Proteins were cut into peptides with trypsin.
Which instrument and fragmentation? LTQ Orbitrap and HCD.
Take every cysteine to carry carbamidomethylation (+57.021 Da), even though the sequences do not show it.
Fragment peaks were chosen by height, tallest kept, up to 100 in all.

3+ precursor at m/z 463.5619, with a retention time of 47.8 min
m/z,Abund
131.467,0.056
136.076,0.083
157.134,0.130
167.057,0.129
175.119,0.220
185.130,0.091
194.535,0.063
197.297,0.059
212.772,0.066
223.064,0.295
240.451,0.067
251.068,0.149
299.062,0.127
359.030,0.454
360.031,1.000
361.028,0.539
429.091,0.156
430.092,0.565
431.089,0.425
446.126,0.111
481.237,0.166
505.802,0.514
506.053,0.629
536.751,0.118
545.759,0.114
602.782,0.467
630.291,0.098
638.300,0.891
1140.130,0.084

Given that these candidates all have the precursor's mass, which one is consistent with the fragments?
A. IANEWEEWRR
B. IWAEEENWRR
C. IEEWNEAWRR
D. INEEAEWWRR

IANEWEEWRR, labeled A. Matched b and y ions per candidate: 6 for A, 2 for B, 2 for C and 2 for D.

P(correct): 0.99
Fragment annotation:
m/z 175.119: y1
m/z 481.237: y6^2
m/z 545.759: y7^2
m/z 602.782: y8^2
m/z 638.300: y9^2
m/z 185.130: b2
m/z 536.751: y7-18^2
m/z 157.134: a2